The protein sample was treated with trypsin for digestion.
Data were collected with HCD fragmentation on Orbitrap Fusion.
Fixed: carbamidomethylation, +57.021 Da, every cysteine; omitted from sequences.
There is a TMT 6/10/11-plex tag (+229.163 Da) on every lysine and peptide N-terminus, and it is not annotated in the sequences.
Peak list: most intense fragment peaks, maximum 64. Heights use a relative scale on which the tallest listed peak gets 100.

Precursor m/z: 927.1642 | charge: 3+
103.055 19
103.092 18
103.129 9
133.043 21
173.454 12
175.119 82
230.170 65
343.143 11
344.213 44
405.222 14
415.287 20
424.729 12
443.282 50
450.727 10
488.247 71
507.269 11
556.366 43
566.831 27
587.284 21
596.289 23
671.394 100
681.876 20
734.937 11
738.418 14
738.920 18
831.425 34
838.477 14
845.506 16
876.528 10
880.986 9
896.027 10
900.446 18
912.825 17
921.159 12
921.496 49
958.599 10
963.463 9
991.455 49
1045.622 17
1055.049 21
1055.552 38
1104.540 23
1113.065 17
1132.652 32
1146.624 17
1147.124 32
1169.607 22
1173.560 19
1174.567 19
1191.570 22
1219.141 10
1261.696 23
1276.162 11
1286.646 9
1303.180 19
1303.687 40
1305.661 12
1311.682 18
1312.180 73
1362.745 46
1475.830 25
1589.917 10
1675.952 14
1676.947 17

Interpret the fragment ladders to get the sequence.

In neutral form, the 3+ precursor at m/z 927.1642 has a mass of 2778.471 Da.

From a start of water plus a proton (19.018), the y ions read from the C-terminal end:
y1 175.119: +156.101 = R
y ion 488.247: +313.128 = a stretch that the mass alone does not identify
y ion 845.506: +357.259 = K(+229.16)
y ion 958.599: +113.093 = L/I
y ion 1045.622: +87.023 = S
y ion 1132.652: +87.030 = S
y ion 1261.696: +129.044 = E
y ion 1362.745: +101.049 = T
y ion 1475.830: +113.085 = L/I
y ion 1675.952: +200.122 = possibly L/I + S, or T + V
Between the last y ion and the whole peptide (MH+): 1103.53 = a stretch that the mass alone does not identify

We read the b series from the N-terminus, starting from a proton (1.007):
b1 344.213: +343.206 = N with the terminal +229.16
b2 443.282: +99.069 = V
b3 556.366: +113.084 = L/I
b4 671.394: +115.028 = D
b5 831.425: +160.031 = C(+57.02)
b6 991.455: +160.030 = C(+57.02)
b7 1104.540: +113.085 = L/I
b8 1191.570: +87.030 = S

Between the cleavages of b 1191.570 and y 1475.830, by the precursor mass: 113.09 = L/I

That gives NVLDCCLSLLTESSLK<gap 313.128>R; these steps do not settle the rest. Each L may be isoleucine.

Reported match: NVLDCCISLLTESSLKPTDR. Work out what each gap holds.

313.128: PTD, 313.127 by calculation
Its calculated mass is 2778.466 Da, and the precursor gives 2778.471.

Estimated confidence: almost certain, 99%
Fragment matches: b4 at 671.394, y1 at 175.119, y4 at 488.247, intact tag at 230.170, b2 at 443.282, b6 at 991.455, parent-NH3+++ at 921.496, y10 at 1362.745, b1 at 344.213, b3 at 556.366, b19++ iso1 at 1303.687, y16++ iso1 at 1055.552, b5 at 831.425, y8 at 1132.652, b16++ iso1 at 1147.124, y8++ at 566.831, y11 at 1475.830, y9 at 1261.696, b7 at 1104.540, b8 at 1191.570, y16++ at 1055.049, immonium C(cam) at 133.043, a2 at 415.287, y10++ at 681.876, b8-H2O iso1 at 1174.567, b19++ at 1303.180, b8-H2O at 1173.560, y11++ iso1 at 738.920, y13 iso1 at 1676.947, y7 at 1045.622, b16++ at 1146.624, y5 at 845.506, y13++ at 838.477, y11++ at 738.418, y13 at 1675.952, parent-H2O+++ at 921.159, y6 at 958.599, a6 at 963.463, b9-H2O at 1286.646